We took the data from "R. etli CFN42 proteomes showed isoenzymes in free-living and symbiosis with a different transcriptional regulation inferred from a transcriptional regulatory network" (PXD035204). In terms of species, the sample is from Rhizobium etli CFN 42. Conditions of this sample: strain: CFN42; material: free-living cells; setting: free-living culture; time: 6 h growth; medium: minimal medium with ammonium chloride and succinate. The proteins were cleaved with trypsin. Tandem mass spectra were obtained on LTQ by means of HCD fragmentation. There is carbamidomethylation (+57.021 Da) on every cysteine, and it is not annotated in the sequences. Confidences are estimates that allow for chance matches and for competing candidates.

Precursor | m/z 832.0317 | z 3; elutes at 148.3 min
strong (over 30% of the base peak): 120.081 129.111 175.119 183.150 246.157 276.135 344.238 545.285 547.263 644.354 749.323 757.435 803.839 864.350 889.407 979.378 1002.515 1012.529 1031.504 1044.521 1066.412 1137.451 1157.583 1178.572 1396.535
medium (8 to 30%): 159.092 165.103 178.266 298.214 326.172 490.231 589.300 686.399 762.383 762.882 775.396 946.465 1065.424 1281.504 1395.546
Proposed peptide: FQVDVGDQPLNGSASN(deam)DSDWDAR, near certain
Modified residues: deamidation on N16
Molecular formula: C104H152N30O42
Theoretical neutral mass: 2493.0680 Da
Mass error: +2.1 ppm
Backbone bonds with an ion: 14 of 22
Precursor neutral mass: 2493.073 Da
Order not shown by the fragments: F1-Q2, V3-D4, G6-Q8, P9-L10, G12-S13, S18-D19, W20-D21
Fragment assignments: [(120.08, "imm(F)"), (159.09, "imm(W)"), (175.12, "y1"), (246.16, "y2"), (276.14, "b2"), (490.23, "b4"), (547.26, "y4"), (589.30, "b5"), (749.32, "y6"), (864.35, "y7"), (889.41, "b8"), (979.38, "y8"), (1066.41, "y9"), (1137.45, "y10"), (1281.50, "y12"), (1395.55, "y13")]